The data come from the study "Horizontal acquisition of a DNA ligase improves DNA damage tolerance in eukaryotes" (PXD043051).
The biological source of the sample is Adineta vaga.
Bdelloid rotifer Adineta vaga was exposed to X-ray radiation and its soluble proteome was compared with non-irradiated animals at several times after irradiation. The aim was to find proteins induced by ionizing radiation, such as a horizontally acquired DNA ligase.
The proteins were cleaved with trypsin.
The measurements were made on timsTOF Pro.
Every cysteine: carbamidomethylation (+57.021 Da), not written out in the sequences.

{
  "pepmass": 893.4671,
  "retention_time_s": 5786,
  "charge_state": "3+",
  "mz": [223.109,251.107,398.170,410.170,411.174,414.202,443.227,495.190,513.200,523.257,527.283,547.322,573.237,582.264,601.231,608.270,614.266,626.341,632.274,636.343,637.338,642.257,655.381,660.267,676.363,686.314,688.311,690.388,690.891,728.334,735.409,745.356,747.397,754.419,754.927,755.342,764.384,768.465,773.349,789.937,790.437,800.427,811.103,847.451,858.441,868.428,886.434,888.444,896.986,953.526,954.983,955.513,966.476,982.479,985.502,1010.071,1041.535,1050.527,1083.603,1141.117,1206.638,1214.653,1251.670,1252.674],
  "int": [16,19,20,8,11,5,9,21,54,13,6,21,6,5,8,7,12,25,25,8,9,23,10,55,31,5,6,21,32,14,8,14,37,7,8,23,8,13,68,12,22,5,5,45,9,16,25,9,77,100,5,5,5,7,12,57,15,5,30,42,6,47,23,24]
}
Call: SYFDFIIVDAQKPLFFAEGTTLR
Match probability: 50%
Could also be: SYFDFILVDAQKPLFFAEGTTLR (prob. 50%)
Measured neutral mass: 2677.379 Da
Fragment assignments (top candidate): y5 at 547.32, y6 at 676.36, y7 at 747.40, y9 at 1041.54, y11 at 1251.67, y11 2+ at 626.34, y12 2+ at 690.39, y13 2+ at 754.42, y14 2+ at 789.94, y15 2+ at 847.45, y16 2+ at 896.99, y17 2+ at 953.53, y18 2+ at 1010.07, y19 2+ at 1083.60, y20 2+ at 1141.12, y21 2+ at 1214.65, b2 at 251.11, b3 at 398.17, b4 at 513.20, b5 at 660.27, b6 at 773.35, b7 at 886.43, b8 at 985.50, b4-H2O at 495.19, b5-H2O at 642.26, b6-H2O at 755.34, b7-H2O at 868.43, a2 at 223.11, a5 at 632.27, a6 at 745.36, a7 at 858.44, FDF internal at 410.17, VDAQ internal at 414.20, DAQK internal at 443.23, FDFI internal at 523.26, YFDF internal at 573.24, y12 2+ iso1 at 690.89, y13 2+ iso1 at 754.93, y14 2+ iso1 at 790.44, y11 iso1 at 1252.67